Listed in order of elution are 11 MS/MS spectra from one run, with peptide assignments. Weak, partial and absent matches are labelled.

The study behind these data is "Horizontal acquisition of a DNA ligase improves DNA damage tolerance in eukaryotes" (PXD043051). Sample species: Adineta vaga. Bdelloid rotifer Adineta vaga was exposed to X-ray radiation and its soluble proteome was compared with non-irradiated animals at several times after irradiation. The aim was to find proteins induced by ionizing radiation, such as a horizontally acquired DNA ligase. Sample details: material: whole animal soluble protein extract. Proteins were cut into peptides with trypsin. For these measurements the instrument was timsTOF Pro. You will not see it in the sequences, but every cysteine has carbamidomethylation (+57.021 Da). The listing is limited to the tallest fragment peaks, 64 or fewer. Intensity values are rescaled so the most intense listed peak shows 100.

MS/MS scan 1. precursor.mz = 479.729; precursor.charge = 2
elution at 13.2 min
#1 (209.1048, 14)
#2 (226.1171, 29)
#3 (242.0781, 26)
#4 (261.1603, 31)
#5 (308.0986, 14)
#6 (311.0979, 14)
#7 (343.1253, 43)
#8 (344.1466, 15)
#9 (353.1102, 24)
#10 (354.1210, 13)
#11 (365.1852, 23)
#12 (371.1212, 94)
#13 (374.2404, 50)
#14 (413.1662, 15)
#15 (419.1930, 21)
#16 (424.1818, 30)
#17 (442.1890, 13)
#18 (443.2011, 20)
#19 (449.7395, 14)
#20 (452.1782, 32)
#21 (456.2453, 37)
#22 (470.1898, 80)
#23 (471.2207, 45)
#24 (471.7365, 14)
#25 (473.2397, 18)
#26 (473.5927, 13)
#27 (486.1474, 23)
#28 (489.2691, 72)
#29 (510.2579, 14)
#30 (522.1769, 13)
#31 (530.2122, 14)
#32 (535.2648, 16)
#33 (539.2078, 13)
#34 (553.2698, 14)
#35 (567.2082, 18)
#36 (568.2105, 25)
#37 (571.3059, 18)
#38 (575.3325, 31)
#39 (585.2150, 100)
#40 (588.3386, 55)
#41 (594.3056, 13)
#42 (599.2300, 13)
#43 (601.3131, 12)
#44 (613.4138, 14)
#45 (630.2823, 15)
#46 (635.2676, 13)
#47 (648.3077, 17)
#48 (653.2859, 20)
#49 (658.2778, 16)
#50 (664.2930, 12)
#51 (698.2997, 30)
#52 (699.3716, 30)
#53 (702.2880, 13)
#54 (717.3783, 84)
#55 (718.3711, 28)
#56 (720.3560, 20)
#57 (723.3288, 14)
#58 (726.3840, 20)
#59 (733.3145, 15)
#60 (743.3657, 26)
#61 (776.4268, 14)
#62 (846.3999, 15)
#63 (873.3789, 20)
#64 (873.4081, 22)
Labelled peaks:
  242.0781 b3
  261.1603 y2
  343.1253 a4
  344.1466 int(DEV)
  353.1102 b4-18
  371.1212 b4
  374.2404 y3
  413.1662 int(S[Dehydrated]DEV)
  452.1782 b5-18
  470.1898 b5
  471.2207 p-17^2+
  489.2691 y4
  567.2082 b6-18
  571.3059 y5-17
  585.2150 b6
  588.3386 y5
  698.2997 b7
  699.3716 y6-18
  717.3783 y6
Top candidate: GS[Dehydrated]DEVDLNK
Match confidence: about even
Alternative assignments: GSD[Dehydrated]EVDLNK (less likely)
The fragments leave the site open.

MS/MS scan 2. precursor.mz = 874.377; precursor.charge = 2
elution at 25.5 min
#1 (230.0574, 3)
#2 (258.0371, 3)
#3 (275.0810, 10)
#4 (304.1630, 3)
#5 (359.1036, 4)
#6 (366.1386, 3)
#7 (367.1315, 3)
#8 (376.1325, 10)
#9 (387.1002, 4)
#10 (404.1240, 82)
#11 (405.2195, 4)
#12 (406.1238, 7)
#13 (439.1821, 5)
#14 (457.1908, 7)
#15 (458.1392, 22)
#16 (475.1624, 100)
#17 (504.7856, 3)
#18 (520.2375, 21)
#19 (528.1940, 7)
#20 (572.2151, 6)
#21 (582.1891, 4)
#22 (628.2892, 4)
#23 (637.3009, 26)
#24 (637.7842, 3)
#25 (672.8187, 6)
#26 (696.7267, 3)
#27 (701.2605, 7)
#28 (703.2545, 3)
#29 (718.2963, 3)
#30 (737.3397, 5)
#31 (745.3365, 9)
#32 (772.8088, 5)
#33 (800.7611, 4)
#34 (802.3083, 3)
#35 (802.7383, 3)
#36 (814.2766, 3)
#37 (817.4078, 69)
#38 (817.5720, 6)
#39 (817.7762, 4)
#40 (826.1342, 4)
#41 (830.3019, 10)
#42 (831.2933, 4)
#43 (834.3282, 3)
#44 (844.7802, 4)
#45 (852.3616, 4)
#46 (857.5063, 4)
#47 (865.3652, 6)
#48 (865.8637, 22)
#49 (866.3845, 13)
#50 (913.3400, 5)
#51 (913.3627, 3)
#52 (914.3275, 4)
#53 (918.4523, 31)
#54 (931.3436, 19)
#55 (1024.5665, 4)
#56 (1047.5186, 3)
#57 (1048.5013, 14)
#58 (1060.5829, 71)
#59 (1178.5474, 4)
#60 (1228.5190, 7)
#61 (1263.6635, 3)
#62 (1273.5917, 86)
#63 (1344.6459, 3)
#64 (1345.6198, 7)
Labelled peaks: -
Top candidate: no peptide assigned

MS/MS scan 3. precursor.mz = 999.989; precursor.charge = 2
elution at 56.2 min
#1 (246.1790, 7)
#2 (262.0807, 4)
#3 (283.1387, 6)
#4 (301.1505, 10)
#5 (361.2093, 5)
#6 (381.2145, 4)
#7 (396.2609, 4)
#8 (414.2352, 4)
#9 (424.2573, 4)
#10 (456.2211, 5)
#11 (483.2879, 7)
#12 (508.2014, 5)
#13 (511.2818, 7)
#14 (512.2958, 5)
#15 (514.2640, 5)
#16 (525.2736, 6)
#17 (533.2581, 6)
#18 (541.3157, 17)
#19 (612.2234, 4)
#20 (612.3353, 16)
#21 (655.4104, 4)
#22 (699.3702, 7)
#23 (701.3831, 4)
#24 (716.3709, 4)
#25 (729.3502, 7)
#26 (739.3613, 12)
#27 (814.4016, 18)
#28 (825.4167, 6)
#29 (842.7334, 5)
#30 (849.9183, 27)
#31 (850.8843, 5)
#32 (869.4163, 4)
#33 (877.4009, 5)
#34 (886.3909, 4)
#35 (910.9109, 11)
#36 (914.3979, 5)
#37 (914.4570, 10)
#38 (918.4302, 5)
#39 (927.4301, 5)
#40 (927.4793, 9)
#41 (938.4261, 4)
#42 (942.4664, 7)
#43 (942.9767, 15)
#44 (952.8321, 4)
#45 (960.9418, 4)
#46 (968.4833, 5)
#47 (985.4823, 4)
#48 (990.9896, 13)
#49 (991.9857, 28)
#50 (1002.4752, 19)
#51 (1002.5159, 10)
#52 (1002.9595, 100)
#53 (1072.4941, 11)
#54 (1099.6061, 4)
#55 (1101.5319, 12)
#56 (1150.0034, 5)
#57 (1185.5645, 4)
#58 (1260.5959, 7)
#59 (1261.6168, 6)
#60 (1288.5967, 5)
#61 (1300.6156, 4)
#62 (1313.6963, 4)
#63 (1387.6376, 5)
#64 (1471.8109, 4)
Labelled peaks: -
Top candidate: none found

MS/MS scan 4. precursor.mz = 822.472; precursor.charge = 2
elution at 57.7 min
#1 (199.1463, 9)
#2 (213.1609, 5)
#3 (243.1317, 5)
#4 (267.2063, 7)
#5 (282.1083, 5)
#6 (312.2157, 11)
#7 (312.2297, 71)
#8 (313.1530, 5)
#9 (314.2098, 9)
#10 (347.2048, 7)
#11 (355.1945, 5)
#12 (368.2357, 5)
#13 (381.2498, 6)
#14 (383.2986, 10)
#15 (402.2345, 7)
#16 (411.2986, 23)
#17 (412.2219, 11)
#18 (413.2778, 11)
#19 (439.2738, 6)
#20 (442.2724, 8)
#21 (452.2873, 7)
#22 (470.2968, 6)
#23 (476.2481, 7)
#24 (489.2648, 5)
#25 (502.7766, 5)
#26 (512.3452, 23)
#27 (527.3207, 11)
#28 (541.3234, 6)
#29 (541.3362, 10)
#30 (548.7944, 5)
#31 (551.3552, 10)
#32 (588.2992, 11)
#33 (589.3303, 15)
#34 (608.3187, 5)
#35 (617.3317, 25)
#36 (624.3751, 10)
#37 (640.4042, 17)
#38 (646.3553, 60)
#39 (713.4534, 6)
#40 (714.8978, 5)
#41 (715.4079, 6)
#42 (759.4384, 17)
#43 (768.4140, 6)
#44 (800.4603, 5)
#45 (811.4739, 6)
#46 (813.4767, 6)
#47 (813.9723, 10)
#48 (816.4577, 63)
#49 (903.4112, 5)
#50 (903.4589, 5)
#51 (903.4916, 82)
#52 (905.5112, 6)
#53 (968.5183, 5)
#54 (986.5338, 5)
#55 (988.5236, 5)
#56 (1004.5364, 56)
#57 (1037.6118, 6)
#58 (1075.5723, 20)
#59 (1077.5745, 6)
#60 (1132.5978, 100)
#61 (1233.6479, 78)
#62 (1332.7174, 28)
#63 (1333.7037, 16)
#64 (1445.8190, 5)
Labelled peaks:
  199.1463 int(VV)
  213.1609 b2
  312.2297 b3
  314.2098 int(VIT)
  347.2048 y3
  413.2778 int(VVIT)
  476.2481 y4
  502.7766 y10^2+
  589.3303 y5
  640.4042 b7
  646.3553 y6
  759.4384 y7
  813.4767 p-18^2+
  813.9723 p-18^2+ 13C
  816.4577 y8
  903.4916 y9
  986.5338 y10-18
  1004.5364 y10
  1037.6118 b12-18
  1332.7174 y14
Top candidate: LVVITGGTSGIGIETAR
Match confidence: more likely than not

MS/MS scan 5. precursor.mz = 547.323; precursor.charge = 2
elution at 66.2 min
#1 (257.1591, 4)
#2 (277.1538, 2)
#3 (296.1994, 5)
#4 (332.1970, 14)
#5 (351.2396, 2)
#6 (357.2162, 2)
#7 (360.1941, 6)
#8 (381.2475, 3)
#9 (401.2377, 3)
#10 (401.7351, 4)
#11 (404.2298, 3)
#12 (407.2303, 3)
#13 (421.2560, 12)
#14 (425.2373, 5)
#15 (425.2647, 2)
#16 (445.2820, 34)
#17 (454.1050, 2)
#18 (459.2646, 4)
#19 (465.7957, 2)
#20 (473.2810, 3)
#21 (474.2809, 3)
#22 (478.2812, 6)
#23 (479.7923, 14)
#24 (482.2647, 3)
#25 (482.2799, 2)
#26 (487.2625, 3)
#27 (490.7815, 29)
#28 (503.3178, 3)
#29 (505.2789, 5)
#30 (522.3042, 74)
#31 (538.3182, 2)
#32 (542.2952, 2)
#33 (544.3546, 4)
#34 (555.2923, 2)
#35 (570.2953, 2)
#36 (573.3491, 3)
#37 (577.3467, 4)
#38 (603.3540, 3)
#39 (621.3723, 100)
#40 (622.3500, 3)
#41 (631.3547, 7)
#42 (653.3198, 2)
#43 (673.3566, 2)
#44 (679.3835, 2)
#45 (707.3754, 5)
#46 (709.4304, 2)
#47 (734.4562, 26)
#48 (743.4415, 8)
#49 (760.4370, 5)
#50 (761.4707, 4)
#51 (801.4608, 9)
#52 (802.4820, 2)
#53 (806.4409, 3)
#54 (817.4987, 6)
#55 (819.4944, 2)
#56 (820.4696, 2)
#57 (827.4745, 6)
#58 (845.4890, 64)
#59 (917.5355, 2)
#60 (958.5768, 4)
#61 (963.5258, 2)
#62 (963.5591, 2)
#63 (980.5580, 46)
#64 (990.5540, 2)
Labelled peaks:
  257.1591 y2-17
  277.1538 b2
  296.1994 int(T[Dehydrated]LV)
  332.1970 a3
  360.1941 b3
  404.2298 y3-17
  421.2560 y3
  445.2820 a4
  459.2646 int(YT[Dehydrated]LV)
  473.2810 b4
  482.2647 y8-17^2+
  490.7815 y8^2+
  505.2789 y4-17
  522.3042 y4
  538.3182 p-18^2+
  603.3540 y5-18
  621.3723 y5
  734.4562 y6
  817.4987 y7
  820.4696 b7
  963.5258 y8-17
  980.5580 y8
Top candidate: LYT[Dehydrated]LVTFVR
Match confidence: highly likely
Molecular formula: C54H84N12O12
Matched intensity: 65%

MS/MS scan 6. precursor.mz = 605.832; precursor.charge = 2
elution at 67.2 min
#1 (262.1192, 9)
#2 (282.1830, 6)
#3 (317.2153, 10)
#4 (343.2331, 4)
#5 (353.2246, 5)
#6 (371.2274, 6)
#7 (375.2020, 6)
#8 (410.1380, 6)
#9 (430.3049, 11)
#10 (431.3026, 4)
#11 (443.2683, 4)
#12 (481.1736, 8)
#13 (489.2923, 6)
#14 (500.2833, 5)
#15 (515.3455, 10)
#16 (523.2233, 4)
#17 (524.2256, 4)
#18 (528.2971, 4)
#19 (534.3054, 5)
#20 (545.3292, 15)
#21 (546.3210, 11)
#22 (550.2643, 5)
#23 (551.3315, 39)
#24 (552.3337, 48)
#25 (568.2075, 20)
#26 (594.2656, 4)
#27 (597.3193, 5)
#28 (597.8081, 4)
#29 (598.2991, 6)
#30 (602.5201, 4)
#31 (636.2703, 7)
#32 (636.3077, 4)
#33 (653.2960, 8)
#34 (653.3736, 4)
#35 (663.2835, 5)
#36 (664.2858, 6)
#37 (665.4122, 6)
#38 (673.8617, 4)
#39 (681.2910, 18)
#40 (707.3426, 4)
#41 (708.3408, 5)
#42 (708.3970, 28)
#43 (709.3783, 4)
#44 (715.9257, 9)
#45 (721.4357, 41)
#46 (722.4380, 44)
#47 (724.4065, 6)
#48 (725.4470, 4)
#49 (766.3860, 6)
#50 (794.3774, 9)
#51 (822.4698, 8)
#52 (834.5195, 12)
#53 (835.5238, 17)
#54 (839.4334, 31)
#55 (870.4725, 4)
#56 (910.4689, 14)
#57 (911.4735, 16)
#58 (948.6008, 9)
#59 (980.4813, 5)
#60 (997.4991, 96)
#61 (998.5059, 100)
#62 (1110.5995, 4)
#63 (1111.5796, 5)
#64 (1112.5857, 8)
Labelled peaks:
  282.1830 b3-18
  317.2153 y3
  343.2331 a4
  353.2246 b4-18
  371.2274 b4
  410.1380 int(MYD)
  430.3049 y4
  481.1736 int(AMYD)
  523.2233 int(MYDL)
  524.2256 int(MYDL) 13C
  528.2971 y5-17
  545.3292 y5
  708.3970 y6
  839.4334 y7
  910.4689 y8
  911.4735 y8 13C
  980.4813 y9-17
  997.4991 y9
  998.5059 y9 13C
  1110.5995 y10
Top candidate: VISAMYDLLGK at M+1
Match confidence: almost certain
Molecular formula: C55H92N12O16S
Matched intensity: 45%

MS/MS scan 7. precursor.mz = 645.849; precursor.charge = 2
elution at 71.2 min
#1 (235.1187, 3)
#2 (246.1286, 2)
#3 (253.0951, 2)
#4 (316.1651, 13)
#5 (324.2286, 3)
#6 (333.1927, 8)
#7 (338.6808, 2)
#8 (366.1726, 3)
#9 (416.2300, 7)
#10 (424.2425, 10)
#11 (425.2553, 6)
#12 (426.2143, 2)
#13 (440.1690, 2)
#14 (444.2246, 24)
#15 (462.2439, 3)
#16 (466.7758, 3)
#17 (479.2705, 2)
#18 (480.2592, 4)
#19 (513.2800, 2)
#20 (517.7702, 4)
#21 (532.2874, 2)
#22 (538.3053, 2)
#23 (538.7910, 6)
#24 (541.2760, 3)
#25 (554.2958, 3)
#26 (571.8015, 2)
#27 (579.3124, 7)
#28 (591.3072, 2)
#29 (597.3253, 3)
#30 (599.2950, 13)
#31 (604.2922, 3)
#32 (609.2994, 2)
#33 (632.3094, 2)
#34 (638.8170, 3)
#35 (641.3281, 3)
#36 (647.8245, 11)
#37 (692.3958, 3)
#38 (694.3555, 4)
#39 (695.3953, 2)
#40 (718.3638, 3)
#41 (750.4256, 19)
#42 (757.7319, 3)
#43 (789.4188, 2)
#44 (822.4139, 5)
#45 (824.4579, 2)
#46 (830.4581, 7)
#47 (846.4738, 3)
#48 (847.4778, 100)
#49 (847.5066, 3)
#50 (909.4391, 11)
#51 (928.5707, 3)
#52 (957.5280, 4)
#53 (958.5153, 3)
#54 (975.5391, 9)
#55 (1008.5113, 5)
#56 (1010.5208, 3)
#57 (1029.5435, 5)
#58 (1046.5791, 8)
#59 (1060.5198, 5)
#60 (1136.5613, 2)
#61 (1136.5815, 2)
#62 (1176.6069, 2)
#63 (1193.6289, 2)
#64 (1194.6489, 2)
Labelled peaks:
  316.1651 b3
  416.2300 a4
  424.2425 y7^2+
  426.2143 b4-18
  444.2246 b4
  479.2705 y8-18^2+
  513.2800 a5
  541.2760 b5
  597.3253 y10^2+
  750.4256 y6
  830.4581 y7-17
  847.4778 y7
  957.5280 y8-18
  958.5153 y8-17
  975.5391 y8
  1029.5435 y9-17
  1046.5791 y9
  1176.6069 y10-17
  1193.6289 y10
Top candidate: PFAQPPVEHLR
Match confidence: almost certain
Molecular formula: C60H91N17O15
Matched intensity: 57%

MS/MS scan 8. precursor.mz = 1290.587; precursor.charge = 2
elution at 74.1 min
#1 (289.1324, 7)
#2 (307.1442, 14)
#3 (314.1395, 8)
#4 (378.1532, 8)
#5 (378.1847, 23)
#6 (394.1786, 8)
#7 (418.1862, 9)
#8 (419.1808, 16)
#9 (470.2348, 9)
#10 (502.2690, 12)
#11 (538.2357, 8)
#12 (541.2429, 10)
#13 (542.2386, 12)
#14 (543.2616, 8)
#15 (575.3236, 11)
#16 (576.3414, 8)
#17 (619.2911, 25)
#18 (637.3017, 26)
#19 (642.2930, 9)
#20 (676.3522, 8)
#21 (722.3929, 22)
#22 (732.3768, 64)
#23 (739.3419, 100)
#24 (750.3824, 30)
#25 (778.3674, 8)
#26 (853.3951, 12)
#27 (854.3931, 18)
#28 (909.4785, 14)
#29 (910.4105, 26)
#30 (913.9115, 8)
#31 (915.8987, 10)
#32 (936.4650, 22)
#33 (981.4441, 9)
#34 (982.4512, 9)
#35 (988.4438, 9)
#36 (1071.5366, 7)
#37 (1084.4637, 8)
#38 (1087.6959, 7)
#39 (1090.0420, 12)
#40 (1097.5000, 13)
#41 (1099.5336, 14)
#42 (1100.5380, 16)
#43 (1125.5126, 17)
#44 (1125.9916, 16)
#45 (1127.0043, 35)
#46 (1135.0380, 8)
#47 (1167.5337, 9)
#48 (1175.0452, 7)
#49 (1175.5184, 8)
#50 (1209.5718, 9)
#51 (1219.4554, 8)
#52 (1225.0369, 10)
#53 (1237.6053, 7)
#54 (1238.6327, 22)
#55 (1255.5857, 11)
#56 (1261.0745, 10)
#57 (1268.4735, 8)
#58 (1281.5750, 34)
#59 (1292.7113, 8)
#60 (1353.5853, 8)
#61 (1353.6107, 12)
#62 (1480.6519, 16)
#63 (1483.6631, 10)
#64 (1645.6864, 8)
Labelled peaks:
  289.1324 y2-18
  307.1442 y2
  378.1847 y3
  541.2429 y4
  642.2930 y5
  739.3419 y6
  853.3951 y7
  910.4105 y8
  1281.5750 p-18^2+
Top candidate: TVIYGSIWYQGEAN[Deamidated]SGNPTYACK
Match confidence: about even
Alternative assignments: TVIYGSIWYQ[Deamidated]GEANSGNPTYACK (less likely); TVIYGSIWYQGEANSGNPTYACK at M+1 (less likely)
Deamidation and a 13C precursor both add about 1 Da.

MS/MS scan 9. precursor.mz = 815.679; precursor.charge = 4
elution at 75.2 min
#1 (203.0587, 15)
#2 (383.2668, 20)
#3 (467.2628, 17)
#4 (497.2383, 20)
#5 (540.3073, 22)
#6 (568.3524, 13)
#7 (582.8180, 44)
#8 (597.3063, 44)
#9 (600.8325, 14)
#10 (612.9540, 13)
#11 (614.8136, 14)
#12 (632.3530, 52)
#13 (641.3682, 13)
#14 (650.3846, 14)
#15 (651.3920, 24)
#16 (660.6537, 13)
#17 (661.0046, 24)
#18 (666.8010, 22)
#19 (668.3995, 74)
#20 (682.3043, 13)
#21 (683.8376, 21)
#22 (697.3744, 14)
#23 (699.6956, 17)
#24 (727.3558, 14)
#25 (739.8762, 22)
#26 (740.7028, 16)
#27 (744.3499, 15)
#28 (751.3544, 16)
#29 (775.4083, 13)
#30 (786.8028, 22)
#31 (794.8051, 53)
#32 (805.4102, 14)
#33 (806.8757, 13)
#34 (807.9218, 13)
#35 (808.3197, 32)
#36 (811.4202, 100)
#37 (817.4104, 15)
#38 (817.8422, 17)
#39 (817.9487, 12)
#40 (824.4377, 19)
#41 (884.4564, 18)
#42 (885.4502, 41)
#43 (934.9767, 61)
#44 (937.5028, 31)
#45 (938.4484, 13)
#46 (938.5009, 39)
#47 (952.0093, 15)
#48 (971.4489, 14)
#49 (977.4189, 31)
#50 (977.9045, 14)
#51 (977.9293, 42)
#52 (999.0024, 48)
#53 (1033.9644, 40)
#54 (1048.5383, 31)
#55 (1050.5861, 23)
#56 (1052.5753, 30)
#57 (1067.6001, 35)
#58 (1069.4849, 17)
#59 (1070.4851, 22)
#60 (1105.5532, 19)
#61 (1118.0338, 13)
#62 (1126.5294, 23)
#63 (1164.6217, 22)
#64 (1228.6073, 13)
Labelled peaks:
  497.2383 int(PN[Deamidated]GLN)
  540.3073 int(PDLLT)
  582.8180 b11^2+
  597.3063 y5
  614.8136 y10^2+
  632.3530 b12^2+
  650.3846 b6-18
  668.3995 b6
  739.8762 y12^2+
  775.4083 y13^2+
  811.4202 p-17^4+
  824.4377 y7
  884.4564 y15^2+
  934.9767 y16^2+
  937.5028 b9
  999.0024 y17^2+
  1048.5383 y18^2+
  1050.5861 b10
  1105.5532 y19^2+
  1164.6217 b11
  1228.6073 y10
Top candidate: KPDLLTPN[Deamidated]GLNVQTFAALHEFQNLHAQNK
Match confidence: highly likely
Molecular formula: C146H227N41O44
Matched intensity: 44%

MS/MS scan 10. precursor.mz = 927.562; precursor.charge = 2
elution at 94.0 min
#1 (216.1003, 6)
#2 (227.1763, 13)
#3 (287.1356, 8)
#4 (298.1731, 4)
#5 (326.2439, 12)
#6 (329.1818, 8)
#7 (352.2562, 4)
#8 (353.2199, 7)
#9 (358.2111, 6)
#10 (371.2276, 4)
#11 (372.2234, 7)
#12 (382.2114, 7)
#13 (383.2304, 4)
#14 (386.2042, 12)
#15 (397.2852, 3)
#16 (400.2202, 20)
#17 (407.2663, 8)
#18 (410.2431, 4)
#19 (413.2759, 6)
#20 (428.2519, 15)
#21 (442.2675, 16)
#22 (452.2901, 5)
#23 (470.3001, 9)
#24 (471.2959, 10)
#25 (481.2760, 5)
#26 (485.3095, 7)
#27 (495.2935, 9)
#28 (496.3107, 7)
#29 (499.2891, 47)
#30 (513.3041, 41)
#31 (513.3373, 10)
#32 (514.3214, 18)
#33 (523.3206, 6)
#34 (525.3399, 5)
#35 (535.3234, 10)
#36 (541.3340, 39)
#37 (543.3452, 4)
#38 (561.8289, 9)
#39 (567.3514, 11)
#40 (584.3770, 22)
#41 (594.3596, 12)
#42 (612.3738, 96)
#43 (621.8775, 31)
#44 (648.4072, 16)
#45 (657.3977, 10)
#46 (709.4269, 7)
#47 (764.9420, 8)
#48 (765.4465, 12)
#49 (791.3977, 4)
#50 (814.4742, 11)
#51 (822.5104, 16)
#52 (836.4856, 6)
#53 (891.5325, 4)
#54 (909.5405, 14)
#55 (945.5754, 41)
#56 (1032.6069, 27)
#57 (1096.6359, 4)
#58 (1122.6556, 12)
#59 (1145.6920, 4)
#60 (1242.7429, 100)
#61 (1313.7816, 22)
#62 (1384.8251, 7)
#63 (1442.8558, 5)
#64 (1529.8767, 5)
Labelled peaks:
  227.1763 b2
  287.1356 int(SGAA)
  326.2439 b3
  353.2199 int(AAPL)
  407.2663 y3
  413.2759 b4
  452.2901 b5-18
  470.3001 b5
  513.3373 a6
  523.3206 b6-18
  535.3234 y4
  541.3340 b6
  584.3770 a7
  594.3596 b7-18
  612.3738 b7
  621.8775 y11^2+
  648.4072 y5
  657.3977 y12^2+
  709.4269 b8
  764.9420 y15^2+
  765.4465 y15^2+ 13C
  814.4742 y16^2+
  822.5104 b9
  891.5325 b10-18
  909.5405 b10
  945.5754 y8
  1032.6069 y9
  1145.6920 y10
  1242.7429 y11
  1313.7816 y12
  1384.8251 y13
Top candidate: LIVSGAAPLSP[Oxidation]AILQFLK
Match confidence: more likely than not

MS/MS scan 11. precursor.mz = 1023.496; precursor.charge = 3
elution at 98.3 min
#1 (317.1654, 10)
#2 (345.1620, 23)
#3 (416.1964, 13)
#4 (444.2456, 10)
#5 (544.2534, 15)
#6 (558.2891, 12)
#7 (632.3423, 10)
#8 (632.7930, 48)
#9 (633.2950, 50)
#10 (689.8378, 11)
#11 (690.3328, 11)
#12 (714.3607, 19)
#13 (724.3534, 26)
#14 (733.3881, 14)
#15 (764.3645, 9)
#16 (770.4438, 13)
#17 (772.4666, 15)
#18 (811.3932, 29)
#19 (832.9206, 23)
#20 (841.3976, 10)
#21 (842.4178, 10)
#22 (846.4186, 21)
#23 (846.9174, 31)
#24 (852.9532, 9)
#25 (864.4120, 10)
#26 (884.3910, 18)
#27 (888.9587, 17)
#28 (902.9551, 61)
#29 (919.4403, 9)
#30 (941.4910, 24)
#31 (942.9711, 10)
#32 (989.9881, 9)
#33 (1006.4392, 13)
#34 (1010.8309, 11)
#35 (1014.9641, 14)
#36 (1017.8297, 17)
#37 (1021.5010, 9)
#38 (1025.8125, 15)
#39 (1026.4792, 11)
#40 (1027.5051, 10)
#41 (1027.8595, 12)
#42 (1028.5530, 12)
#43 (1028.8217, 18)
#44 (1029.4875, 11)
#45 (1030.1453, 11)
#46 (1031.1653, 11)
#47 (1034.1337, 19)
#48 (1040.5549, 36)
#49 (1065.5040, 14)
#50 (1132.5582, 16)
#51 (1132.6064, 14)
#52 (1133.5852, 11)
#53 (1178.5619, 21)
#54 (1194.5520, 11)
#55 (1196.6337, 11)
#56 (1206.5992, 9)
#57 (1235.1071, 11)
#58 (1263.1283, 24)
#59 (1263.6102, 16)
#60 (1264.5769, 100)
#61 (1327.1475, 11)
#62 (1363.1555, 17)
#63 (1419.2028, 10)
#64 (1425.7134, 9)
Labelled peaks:
  317.1654 a3
  345.1620 b3
  416.1964 b4
  544.2534 b5
  632.7930 y10^2+
  633.2950 y10^2+ 13C
  811.3932 y13^2+
  941.4910 b9
  1006.4392 y17-17^2+
  1014.9641 y17^2+
  1017.8297 p-17^3+
  1040.5549 b10
  1196.6337 b12
  1263.1283 y22^2+
  1264.5769 y10
  1327.1475 y23^2+
  1419.2028 y25^2+
Top candidate: CALAQGVQIVGVNDPFIPADYMVYMFK, carrying a sodium ion in place of a proton (+21.982 Da) at an undetermined site
Match confidence: about even